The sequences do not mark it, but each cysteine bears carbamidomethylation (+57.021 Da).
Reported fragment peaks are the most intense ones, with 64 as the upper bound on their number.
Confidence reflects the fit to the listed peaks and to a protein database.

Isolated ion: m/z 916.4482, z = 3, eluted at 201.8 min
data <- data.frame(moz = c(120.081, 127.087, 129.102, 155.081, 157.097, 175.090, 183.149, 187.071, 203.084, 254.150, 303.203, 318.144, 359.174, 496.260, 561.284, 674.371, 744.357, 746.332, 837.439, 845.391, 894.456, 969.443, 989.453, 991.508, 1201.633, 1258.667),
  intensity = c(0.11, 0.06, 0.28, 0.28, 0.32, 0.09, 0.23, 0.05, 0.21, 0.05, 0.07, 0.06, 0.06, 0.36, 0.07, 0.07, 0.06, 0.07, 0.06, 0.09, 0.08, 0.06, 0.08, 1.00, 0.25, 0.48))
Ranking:
  MALDDLCGITGENVGPLPGYIEDAVK - 90%
Mods: only the fixed ones | Theoretical neutral mass: 2746.3194 Da | Explained intensity: 84% | Bonds covered: 9 of 25
Peak assignments: y(5) (561.284), y(6) (674.371), y(7) (837.439), y(8) (894.456), y(9) (991.508), y(9)++ (496.260), y(11) (1201.633), y(12) (1258.667), b(2) (203.084), b(9) (989.453), y(1)-H2O (129.102), a(2) (175.090), int GP-CO (127.087), int GP (155.081), int VG (157.097), int GE (187.071), int VGP (254.150), int PGY (318.144)

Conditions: Digestion enzyme: trypsin. The mass spectrometer was Q Exactive.